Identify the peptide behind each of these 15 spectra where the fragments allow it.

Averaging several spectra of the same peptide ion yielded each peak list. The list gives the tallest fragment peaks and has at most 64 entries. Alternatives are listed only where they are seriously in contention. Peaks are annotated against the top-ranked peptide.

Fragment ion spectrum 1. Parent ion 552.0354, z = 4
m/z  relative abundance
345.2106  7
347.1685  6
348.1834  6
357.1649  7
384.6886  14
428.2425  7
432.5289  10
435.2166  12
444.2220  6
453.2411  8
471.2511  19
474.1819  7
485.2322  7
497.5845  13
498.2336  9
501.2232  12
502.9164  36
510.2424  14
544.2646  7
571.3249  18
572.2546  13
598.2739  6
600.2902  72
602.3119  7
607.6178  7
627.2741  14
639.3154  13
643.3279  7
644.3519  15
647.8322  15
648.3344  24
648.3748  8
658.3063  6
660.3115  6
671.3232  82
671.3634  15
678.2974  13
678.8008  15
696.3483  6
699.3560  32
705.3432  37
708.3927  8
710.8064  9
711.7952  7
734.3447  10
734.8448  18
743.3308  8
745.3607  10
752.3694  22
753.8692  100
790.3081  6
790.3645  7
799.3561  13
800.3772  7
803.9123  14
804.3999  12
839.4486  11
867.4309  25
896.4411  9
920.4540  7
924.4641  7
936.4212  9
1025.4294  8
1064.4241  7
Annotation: y4 = 571.32, y5 = 708.39, y7 = 920.45, y10 2+ = 647.83, y11 2+ = 705.34, y12 2+ = 753.87, y12 3+ = 502.92, b5 = 471.25, b6 = 600.29, b7 = 699.36, b12 2+ = 643.33, b16 3+ = 607.62, y10-NH3 2+ = 639.32, y11-H2O 2+ = 696.35, y12-NH3 2+ = 745.36, b5-H2O = 453.24, a7 = 671.36, int. AGVE = 357.16, y10 2+ isotope = 648.33
Likeliest peptide: KDAGVEVPDAFRPDHWLPR
Chance of being right: 99%
PTMs: none; Bond coverage: 9 of 18

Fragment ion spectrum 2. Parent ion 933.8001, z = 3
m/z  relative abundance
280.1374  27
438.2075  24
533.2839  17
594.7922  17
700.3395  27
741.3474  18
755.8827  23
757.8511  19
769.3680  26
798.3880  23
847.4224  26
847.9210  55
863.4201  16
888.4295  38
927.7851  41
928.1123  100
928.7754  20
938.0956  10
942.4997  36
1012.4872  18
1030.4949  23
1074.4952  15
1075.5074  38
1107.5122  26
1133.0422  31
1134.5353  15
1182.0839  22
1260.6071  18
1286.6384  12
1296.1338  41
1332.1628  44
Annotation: y5 = 533.28, y13 2+ = 700.34, y16 2+ = 863.42, y23 2+ = 1260.61, y24 2+ = 1296.13, b3 = 280.14, b5 = 438.21, b8 = 741.35, b9 = 888.43, b10 = 1074.50, b12 = 1286.64, b14 2+ = 769.37, b16 2+ = 847.42, y11-NH3 2+ = 594.79, y15-NH3 2+ = 798.39, b23-H2O 2+ = 1182.08, precursor-H2O 3+ = 927.79, precursor-NH3 3+ = 928.11
Likeliest peptide: HAAGTVGFFWLVNHGVAEELMGGMLR
Chance of being right: 90%
PTMs: none; Bond coverage: 11 of 25

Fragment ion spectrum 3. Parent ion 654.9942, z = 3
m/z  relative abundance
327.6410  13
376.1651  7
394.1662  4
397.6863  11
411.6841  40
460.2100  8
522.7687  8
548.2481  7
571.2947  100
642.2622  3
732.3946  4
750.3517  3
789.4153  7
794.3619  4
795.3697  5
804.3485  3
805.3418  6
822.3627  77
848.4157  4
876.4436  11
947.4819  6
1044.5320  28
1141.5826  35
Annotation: y6 = 732.39, y7 = 789.42, y8 = 876.44, y9 = 947.48, y10 = 1044.53, y10 2+ = 522.77, y11 = 1141.58, y11 2+ = 571.29, b5 2+ = 327.64, b6 2+ = 376.17, b7 = 822.36, b7 2+ = 411.68, b8 2+ = 460.21, b3-H2O = 394.17, b7-H2O = 804.35, b7-NH3 = 805.34, a7 = 794.36
Likeliest peptide: HHHNQPAPPASGPNQVFK
Chance of being right: 90%
PTMs: none; Bond coverage: 8 of 17

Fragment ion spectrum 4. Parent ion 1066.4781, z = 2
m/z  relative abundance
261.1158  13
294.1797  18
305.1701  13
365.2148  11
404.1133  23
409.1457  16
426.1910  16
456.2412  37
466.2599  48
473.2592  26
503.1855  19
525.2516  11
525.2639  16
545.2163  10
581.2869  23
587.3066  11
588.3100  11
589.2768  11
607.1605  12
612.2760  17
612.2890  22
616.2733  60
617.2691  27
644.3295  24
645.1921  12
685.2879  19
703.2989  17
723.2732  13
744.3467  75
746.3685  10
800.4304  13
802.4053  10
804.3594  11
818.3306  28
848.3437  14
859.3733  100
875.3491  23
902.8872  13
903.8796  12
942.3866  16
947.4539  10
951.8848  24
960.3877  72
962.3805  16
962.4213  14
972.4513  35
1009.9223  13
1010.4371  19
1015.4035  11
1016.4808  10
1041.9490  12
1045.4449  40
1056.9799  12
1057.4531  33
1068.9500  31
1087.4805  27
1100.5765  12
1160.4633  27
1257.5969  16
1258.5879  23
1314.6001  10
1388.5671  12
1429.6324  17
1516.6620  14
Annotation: y2 = 294.18, y3 = 365.21, y4 = 466.26, y5 = 581.29, y6 = 744.35, y7 = 859.37, y8 = 972.45, y9 = 1087.48, y11 = 1257.60, y12 = 1314.60, y13 = 1429.63, y14 = 1516.66, y16 2+ = 902.89, y17 2+ = 960.39, y18 2+ = 1009.92, b4 = 456.24, b5 = 616.27, b6 = 703.30, b7 = 818.33, b8 = 875.35, b10 = 1045.44, b11 = 1160.46, b13 = 1388.57, y17-NH3 2+ = 951.88, b6-H2O = 685.29, precursor-H2O 2+ = 1057.45, int. DQC(+57.02) = 404.11, int. VDQC(+57.02) = 503.19, b5 isotope = 617.27, y18 2+ isotope = 1010.44, y11 isotope = 1258.59
Likeliest peptide: IVDQC(+57.02)SN(+0.98)GGLDLDYDTAFK
Chance of being right: 99%
PTMs: carbamidomethylation on C5 and deamidation on N7; Bond coverage: 16 of 18

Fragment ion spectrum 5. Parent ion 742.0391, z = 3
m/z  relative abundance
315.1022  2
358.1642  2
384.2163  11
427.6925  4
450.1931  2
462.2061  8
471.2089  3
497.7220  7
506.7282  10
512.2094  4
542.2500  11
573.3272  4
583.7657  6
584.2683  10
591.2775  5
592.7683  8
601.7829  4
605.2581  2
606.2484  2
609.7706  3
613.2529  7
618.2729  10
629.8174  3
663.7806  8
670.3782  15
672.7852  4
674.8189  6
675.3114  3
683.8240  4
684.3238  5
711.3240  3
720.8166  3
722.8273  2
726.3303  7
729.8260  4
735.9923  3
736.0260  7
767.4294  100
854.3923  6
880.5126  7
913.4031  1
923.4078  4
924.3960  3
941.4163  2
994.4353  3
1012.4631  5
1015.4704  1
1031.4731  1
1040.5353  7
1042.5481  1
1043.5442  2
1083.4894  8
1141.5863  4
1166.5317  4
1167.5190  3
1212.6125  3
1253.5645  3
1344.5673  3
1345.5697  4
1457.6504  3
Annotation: y5 = 573.33, y6 = 670.38, y7 = 767.43, y7 2+ = 384.22, y8 = 880.51, y9 = 1040.54, y10 = 1141.59, y11 = 1212.61, b5 = 512.21, b6 = 613.25, b7 = 726.33, b8 = 854.39, b8 2+ = 427.69, b9 = 941.42, b9 2+ = 471.21, b10 = 1012.46, b10 2+ = 506.73, b11 = 1083.49, b11 2+ = 542.25, b12 2+ = 592.77, b13 = 1344.57, b13 2+ = 672.79, b14 = 1457.65, b9-H2O = 923.41, b9-NH3 = 924.40, b9-H2O 2+ = 462.21, b10-H2O = 994.44, b10-H2O 2+ = 497.72, b12-H2O = 1166.53, b12-NH3 = 1167.52, b12-H2O 2+ = 583.77, b12-NH3 2+ = 584.27, b13-H2O 2+ = 663.78, b14-NH3 2+ = 720.82, precursor-H2O 3+ = 736.03, int. QSAA = 358.16, b13 isotope = 1345.57
Likeliest peptide: HDASTTLQSAATC(+57.02)IPPPTTVR
Chance of being right: 99%
PTMs: carbamidomethylation on C13; Bond coverage: 12 of 20

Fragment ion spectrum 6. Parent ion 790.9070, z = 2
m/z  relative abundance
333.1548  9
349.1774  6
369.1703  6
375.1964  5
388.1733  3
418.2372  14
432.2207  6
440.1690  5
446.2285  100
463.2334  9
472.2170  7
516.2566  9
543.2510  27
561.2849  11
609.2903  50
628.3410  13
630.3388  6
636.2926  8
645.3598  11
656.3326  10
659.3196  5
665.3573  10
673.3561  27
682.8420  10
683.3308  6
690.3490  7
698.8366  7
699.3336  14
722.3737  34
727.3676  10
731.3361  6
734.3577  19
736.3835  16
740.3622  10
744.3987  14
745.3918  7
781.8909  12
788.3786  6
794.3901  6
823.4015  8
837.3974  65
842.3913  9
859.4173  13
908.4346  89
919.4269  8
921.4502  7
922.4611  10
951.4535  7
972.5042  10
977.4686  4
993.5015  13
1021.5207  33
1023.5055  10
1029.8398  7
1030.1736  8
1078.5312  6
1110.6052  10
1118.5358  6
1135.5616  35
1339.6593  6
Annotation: y3 = 349.18, y5 = 609.29, y6 = 722.37, y7 = 837.40, y8 = 908.43, y9 = 1021.52, y12 = 1339.66, y13 2+ = 698.84, y14 2+ = 734.36, b5 = 446.23, b7 = 673.36, b8 = 744.40, b9 = 859.42, b10 = 972.50, b11 = 1135.56, b6-NH3 = 543.25, b7-NH3 = 656.33, b8-NH3 = 727.37, b9-NH3 = 842.39, b11-NH3 = 1118.54, a5 = 418.24, a7 = 645.36, precursor-H2O 2+ = 781.89, int. AGGF = 333.15, int. FNL = 375.20, int. GFNL = 432.22, b8 isotope = 745.39
Likeliest peptide: LAGGFNLADLYPSSR
Chance of being right: 99%
PTMs: none; Bond coverage: 11 of 14

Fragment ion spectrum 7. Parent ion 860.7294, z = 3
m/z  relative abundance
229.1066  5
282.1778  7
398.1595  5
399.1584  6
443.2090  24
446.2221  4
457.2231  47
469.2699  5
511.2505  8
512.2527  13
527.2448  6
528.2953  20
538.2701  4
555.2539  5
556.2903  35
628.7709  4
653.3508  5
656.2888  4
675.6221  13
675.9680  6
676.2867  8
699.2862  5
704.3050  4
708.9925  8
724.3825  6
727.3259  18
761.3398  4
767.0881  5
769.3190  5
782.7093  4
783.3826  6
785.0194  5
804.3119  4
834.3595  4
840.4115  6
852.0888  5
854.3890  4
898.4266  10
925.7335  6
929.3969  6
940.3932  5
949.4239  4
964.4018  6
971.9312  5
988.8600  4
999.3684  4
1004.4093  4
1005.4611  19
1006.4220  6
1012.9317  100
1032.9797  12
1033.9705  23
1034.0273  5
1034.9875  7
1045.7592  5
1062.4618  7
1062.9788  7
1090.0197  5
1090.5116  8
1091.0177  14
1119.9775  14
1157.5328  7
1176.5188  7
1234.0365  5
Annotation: y4 = 527.24, y5 = 656.29, y6 = 727.33, y7 = 840.41, y10 2+ = 628.77, y17 2+ = 964.40, y18 2+ = 1012.93, y19 2+ = 1062.46, y20 2+ = 1119.98, y21 2+ = 1176.52, y22 2+ = 1234.04, b4 = 457.22, b5 = 556.29, b6 = 653.35, b7 = 724.38, y18-NH3 2+ = 1004.41, a5 = 528.30, int. DLDV = 443.21, y19 2+ isotope = 1062.98
Likeliest peptide: IDLDVPAGEDIDADDWLAEDQHK
Chance of being right: 99%
PTMs: none; Bond coverage: 12 of 22

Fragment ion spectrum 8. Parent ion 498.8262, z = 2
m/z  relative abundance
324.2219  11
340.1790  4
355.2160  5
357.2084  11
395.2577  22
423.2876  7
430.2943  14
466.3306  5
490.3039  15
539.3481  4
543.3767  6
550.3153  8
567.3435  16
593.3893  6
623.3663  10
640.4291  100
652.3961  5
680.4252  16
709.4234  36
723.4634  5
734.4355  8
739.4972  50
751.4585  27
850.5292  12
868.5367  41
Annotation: y4 = 430.29, y5 = 543.38, y6 = 640.43, y7 = 739.50, y8 = 868.54, b3 = 357.21, b5 = 567.34, b6 = 680.43, b7 = 751.46, b8 = 850.53, b3-NH3 = 340.18, b5-NH3 = 550.32, b7-NH3 = 734.44, a5 = 539.35, a7 = 723.46, precursor-NH3 2+ = 490.30, int. PIL = 324.22, int. PILA = 395.26, int. VPIL = 423.29
Likeliest peptide: KEVPILAVK
Chance of being right: 99%
PTMs: none; Bond coverage: 8 of 8

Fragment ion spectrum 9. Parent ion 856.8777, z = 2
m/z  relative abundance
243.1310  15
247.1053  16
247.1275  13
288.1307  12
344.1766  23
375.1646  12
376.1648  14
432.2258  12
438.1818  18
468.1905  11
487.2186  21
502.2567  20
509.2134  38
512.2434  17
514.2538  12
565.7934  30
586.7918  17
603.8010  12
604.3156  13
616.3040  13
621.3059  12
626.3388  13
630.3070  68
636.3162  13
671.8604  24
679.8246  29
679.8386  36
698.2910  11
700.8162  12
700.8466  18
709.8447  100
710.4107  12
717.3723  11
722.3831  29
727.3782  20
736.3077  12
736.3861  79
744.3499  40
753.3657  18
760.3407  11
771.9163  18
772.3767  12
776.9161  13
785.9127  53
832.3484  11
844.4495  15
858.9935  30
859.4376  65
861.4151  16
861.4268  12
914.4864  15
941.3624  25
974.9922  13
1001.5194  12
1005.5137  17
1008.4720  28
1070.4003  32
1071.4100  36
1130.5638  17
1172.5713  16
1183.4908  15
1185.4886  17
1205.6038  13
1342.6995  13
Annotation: y3 = 438.18, y4 = 509.21, y7 = 941.36, y8 = 1070.40, y9 = 1183.49, b2 = 243.13, b3 = 344.18, b6 = 772.38, b4-H2O = 512.24, y8 isotope = 1071.41
Likeliest peptide: LETWLEDMWAC(+57.02)MK
Chance of being right: 90%
PTMs: carbamidomethylation on C11; Bond coverage: 7 of 12

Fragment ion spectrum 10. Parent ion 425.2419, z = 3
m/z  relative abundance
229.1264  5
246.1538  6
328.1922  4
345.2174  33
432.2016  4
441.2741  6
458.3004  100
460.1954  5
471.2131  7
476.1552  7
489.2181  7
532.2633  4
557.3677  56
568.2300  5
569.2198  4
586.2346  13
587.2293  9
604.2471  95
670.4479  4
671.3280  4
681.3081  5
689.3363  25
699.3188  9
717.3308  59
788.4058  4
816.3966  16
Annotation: y2 = 246.15, y3 = 345.22, y4 = 458.30, y5 = 557.37, y6 = 670.45, b5 = 489.22, b6 = 604.25, b7 = 717.33, b8 = 816.40, y2-NH3 = 229.13, y3-NH3 = 328.19, y4-NH3 = 441.27, b5-H2O = 471.21, b6-H2O = 586.23, b6-NH3 = 587.23, b7-H2O = 699.32, a7 = 689.34, a8 = 788.41
Likeliest peptide: KESGSDIVIVAR
Chance of being right: 99%
PTMs: none; Bond coverage: 6 of 11

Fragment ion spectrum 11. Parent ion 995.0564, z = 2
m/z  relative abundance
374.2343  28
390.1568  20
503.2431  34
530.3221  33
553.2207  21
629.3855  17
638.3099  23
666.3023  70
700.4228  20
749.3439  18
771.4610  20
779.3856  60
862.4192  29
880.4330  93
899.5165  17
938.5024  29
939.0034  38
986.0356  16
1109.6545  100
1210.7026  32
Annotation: y3 = 374.23, y5 = 530.32, y6 = 629.39, y7 = 700.42, y8 = 771.46, y9 = 899.52, y11 = 1109.65, y12 = 1210.70, y17 2+ = 938.50, b4 = 503.24, b5 = 666.30, b6 = 779.39, b7 = 880.43, b7-H2O = 862.42, a5 = 638.31, precursor-H2O 2+ = 986.04, int. PYE = 390.16, int. PYEY = 553.22, y17 2+ isotope = 939.00
Likeliest peptide: IPYEYLTPLQAAVGVVQK
Chance of being right: 99%
PTMs: none; Bond coverage: 11 of 17

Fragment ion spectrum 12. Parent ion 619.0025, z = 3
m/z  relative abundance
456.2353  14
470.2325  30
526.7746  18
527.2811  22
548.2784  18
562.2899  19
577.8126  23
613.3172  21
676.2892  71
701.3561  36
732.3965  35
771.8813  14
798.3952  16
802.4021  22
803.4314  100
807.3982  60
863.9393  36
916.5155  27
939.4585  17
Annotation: y5 = 548.28, y7 = 732.40, y8 = 803.43, y9 = 916.52, y11 2+ = 577.81, y14 2+ = 771.88, y15 2+ = 807.40, y16 2+ = 863.94, b6 = 701.36, b7 = 802.40, b8 = 939.46, b8 2+ = 470.23, b9 2+ = 526.77, b10 2+ = 562.29, b15 2+ = 798.40, precursor-NH3 3+ = 613.32, b9 2+ isotope = 527.28
Likeliest peptide: KIAC(+57.02)LDTHIALAC(+57.02)AGLK
Chance of being right: 99%
PTMs: carbamidomethylation on C4 and carbamidomethylation on C13; Bond coverage: 10 of 16

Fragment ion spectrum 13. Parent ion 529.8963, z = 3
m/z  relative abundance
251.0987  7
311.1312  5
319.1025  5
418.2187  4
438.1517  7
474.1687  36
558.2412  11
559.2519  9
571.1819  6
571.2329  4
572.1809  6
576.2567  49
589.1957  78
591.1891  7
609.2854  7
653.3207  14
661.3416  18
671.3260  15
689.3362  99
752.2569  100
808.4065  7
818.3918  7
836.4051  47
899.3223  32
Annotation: y4 = 474.17, y5 = 589.20, y6 = 752.26, y7 = 899.32, b6 = 576.26, b7 = 689.34, b8 = 836.41, y5-H2O = 571.18, b6-H2O = 558.24, b7-H2O = 671.33, b8-H2O = 818.39, a7 = 661.34, a8 = 808.41, int. FY = 311.13, int. C(+57.02)SA = 319.10
Likeliest peptide: KDSTSGLFYDC(+57.02)SAH
Chance of being right: 90%
PTMs: carbamidomethylation on C11; Bond coverage: 5 of 13

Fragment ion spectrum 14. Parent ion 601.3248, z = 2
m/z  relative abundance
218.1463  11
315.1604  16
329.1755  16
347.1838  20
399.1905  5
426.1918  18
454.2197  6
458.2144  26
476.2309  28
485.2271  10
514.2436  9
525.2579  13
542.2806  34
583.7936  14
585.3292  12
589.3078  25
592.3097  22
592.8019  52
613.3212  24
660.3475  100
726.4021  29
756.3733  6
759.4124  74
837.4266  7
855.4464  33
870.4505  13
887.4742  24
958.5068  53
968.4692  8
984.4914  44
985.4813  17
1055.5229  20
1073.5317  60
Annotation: y2 = 218.15, y3 = 347.18, y4 = 476.23, y5 = 589.31, y6 = 660.35, y7 = 759.41, y8 = 887.47, y9 = 958.51, y10 = 1073.53, b3 = 315.16, b5 = 542.28, b6 = 613.32, b7 = 726.40, b8 = 855.45, b9 = 984.49, b10 = 1055.52, y3-H2O = 329.18, y4-H2O = 458.21, y8-NH3 = 870.45, b4-NH3 = 426.19, b5-NH3 = 525.26, b8-H2O = 837.43, a6 = 585.33, precursor-H2O 2+ = 592.31, precursor-NH3 2+ = 592.80, b9 isotope = 985.48
Likeliest peptide: KDAQVALEEAK
Chance of being right: 99%
PTMs: none; Bond coverage: 10 of 10

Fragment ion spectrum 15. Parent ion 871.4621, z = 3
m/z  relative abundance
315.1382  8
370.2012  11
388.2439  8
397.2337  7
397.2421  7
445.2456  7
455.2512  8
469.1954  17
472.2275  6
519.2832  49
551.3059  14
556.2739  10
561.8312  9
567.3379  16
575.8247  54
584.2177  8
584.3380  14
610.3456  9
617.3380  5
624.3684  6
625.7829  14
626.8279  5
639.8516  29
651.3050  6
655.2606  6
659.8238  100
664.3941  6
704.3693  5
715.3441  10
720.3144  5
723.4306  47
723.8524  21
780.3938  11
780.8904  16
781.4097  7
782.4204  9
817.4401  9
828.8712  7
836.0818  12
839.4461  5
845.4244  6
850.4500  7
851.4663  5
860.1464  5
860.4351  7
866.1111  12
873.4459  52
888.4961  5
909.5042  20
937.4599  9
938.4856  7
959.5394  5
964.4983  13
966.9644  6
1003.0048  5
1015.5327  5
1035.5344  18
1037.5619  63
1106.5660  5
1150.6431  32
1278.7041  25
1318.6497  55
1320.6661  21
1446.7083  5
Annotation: y4 = 388.24, y5 = 551.31, y6 = 664.39, y8 = 850.45, y9 = 964.50, y10 = 1035.53, y11 = 1106.57, y13 = 1318.65, y13 2+ = 659.82, y14 = 1446.71, y14 2+ = 723.85, y15 2+ = 780.39, b4 = 397.24, b6 = 567.34, b7 = 624.37, b8 = 723.43, y13-NH3 2+ = 651.31, y14-NH3 2+ = 715.34, int. QIQ = 370.20, int. PDAAN = 469.20, int. PDAAND = 584.22, y15 2+ isotope = 780.89, y8 isotope = 851.47
Likeliest peptide: IPSVGLGVW(+15.99)QIQPDAANDAIYAAVK
Chance of being right: 50%
Alternative assignments: IPSVGLGVWQIQP(+15.99)DAANDAIYAAVK (50%)
Positional isomers that this scan does not fully resolve.

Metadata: The sample material stems from Zea mays. Acquired with CID fragmentation.